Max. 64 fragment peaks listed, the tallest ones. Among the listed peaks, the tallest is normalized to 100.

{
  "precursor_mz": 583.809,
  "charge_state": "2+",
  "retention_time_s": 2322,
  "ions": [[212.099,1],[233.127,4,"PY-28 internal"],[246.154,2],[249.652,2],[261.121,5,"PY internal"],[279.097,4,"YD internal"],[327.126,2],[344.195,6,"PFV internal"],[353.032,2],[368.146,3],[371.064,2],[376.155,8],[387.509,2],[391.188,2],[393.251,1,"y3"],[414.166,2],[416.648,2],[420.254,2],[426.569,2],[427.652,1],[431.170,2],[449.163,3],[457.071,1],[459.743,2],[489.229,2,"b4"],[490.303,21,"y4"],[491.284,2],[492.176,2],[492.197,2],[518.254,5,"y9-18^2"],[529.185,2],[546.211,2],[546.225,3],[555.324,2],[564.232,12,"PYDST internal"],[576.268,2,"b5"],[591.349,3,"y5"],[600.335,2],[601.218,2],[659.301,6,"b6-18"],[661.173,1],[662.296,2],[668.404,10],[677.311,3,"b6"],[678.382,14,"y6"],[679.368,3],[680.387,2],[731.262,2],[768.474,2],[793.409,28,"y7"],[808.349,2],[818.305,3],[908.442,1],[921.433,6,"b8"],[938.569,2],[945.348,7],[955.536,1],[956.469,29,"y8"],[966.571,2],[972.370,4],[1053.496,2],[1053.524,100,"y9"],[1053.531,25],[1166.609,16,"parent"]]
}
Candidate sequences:
* IPYDSTPFVK | near certain
Modified residues: none | Elemental formula: C56H83N11O16 | Calculated mass: 1165.6019 Da | Matched intensity: 67% | Cleavages seen: 8 of 9 | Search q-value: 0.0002 | Neutral mass: 1165.603 Da | Specificity: one end was not made by the enzyme | Stretches of unproven order: V9-K10

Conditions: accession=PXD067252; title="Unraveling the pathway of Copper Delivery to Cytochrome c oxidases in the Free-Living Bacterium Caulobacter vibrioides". The biological source of the sample is Caulobacter vibrioides NA1000. Sample details: strain: NA1000; material: whole cells. Protease for the digest: trypsin. The mass spectrometer was timsTOF Pro.